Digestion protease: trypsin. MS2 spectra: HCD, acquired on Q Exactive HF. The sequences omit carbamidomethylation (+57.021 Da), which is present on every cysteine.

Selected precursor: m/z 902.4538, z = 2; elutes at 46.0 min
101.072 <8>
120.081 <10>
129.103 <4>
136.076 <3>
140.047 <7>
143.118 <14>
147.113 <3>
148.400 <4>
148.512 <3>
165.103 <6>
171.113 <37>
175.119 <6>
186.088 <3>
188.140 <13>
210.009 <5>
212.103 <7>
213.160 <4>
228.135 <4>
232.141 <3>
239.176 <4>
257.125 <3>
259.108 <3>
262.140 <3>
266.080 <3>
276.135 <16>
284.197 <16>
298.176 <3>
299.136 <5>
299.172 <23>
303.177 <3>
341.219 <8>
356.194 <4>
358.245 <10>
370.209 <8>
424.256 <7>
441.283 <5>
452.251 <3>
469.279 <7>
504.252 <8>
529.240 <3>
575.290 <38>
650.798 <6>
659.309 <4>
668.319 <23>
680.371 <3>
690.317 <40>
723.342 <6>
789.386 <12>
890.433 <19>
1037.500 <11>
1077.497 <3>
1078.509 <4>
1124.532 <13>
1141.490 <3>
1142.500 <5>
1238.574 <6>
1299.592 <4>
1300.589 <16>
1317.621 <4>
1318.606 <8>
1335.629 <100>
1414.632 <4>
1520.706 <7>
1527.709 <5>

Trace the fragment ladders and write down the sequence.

Precursor neutral mass is 1802.893 Da (m/z 902.4538, charge state 2+).

The y ions, taken from the C-terminus, build up from water plus a proton (19.018):
y1 175.119: +156.101 = R
y2 232.141: +57.022 = G
y3 303.177: +71.036 = A
y5 504.252: +201.075 = possibly N + S (order not shown)
y6 575.290: +71.038 = A
y7 690.317: +115.027 = a gap consistent with D
y8 789.386: +99.069 = V
y9 890.433: +101.047 = T
y10 1037.500: +147.067 = F
y11 1124.532: +87.032 = S
y12 1238.574: +114.042 = N
y13 1335.629: +97.055 = P
y15 1520.706: +185.077 = possibly A + N, or G + Q (order not shown)
Final y -> MH+: 283.19 = an unresolved gap

From the N-terminus, the b series, with one proton (1.007) as its origin:
b2 171.113: +170.106 = possibly A + V, or G + L/I (order not shown)
b3 284.197: +113.084 = L/I
b4 341.219: +57.022 = G
b5 469.279: +128.060 = Q
b7 680.371: +211.092 = possibly N + P (order not shown)

From these steps alone: (170.106 Da)LGQPNSFTV(115.027 Da)A(201.075 Da)AGR. Mass does not tell L from I, so L stands for either.

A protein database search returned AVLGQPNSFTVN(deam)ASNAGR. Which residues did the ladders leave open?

Gap 170.106 -> AV (170.106)
Gap 115.027 -> N(deam) (115.027)
Gap 201.075 -> SN (201.075)
Total: 1802.891 Da calculated, 1802.893 Da from the precursor.

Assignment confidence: firm
What each peak is:
  101.072 immonium Q
  120.081 immonium F
  143.118 a2
  171.113 b2
  175.119 y1
  186.088 GQ internal
  212.103 PN internal
  213.160 VL internal
  232.141 y2
  284.197 b3
  299.136 PNS internal
  299.172 LGQ internal
  303.177 y3
  341.219 b4
  441.283 a5
  452.251 b5-NH3
  469.279 b5
  504.252 y5
  575.290 y6
  659.309 y13-H2O^2
  668.319 y13^2
  680.371 b7
  690.317 y7
  723.342 y14-H2O^2
  789.386 y8
  890.433 y9
  1037.500 y10
  1124.532 y11
  1238.574 y12
  1317.621 y13-H2O
  1318.606 y13-NH3
  1335.629 y13
  1520.706 y15